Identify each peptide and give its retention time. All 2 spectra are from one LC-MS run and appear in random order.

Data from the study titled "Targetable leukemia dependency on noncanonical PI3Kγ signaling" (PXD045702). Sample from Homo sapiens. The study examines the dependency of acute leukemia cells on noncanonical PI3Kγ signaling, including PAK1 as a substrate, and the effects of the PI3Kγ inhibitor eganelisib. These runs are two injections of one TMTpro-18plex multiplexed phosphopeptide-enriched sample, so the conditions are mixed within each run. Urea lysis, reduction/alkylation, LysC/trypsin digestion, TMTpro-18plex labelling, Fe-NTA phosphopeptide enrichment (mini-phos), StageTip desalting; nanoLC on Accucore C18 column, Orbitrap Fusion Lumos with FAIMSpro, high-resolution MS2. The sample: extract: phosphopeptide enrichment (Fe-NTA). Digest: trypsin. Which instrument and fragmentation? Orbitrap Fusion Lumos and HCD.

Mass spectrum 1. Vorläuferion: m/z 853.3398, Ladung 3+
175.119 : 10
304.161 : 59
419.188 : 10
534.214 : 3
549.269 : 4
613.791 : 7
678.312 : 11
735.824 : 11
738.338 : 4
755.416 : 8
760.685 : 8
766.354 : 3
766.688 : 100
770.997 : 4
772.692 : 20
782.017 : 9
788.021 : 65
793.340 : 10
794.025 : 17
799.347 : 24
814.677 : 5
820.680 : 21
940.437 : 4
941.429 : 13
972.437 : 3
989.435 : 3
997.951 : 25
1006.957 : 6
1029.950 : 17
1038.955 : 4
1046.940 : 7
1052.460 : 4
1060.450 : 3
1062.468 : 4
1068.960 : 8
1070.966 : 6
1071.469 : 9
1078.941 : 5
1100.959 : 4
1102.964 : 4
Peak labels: 175.119 is y1+ | 304.161 is y2+ | 419.188 is y3+ | 534.214 is y4+ | 549.269 is y9-H3PO4++ | 613.791 is y10-H3PO4++ | 678.312 is y11-H3PO4++ | 735.824 is y12-H3PO4++ | 793.340 is y13-H3PO4++ | 820.680 is prec-H3PO4+++ | 941.429 is y8-H3PO4+ | 1078.941 is b15-H3PO4++
Interpretation: [+304.2071]-M[+15.9949]QNT[+79.9663]DDEERPQLS[+79.9663]DDER (99%)
Retention time: 14.7 min

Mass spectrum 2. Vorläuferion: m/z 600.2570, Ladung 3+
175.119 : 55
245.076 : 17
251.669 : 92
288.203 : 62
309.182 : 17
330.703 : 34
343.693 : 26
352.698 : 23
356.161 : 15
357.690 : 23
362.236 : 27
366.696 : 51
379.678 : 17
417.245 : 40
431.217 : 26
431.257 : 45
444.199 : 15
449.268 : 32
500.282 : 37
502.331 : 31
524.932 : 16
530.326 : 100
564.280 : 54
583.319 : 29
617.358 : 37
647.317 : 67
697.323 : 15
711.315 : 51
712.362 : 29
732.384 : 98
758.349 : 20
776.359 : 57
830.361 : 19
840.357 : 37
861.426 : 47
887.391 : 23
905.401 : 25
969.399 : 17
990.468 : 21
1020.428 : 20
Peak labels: 175.119 is y1+ | 245.076 is internal DE | 288.203 is y2+ | 356.161 is y5++ | 362.236 is b1+ | 417.245 is y3+ | 431.257 is b2-H3PO4+ | 500.282 is y4-CH4SO+ | 530.326 is b3-H3PO4+ | 564.280 is y4+ | 617.358 is b4-H3PO4+ | 647.317 is y5-CH4SO+ | 697.323 is b4-H2O+ | 711.315 is y5+ | 732.384 is b5-H3PO4+ | 776.359 is y6-CH4SO+ | 830.361 is b5+ | 840.357 is y6+ | 861.426 is b6-H3PO4+ | 905.401 is y7-CH4SO+ | 969.399 is y7+ | 990.468 is b7-H3PO4+ | 1020.428 is y8-CH4SO+
Interpretation: [+304.2071]-GS[+79.9663]VSDEEM[+15.9949]M[+15.9949]ELR (95%); [+304.2071]-GSVS[+79.9663]DEEM[+15.9949]M[+15.9949]ELR (5%)
Retention time: 50.1 min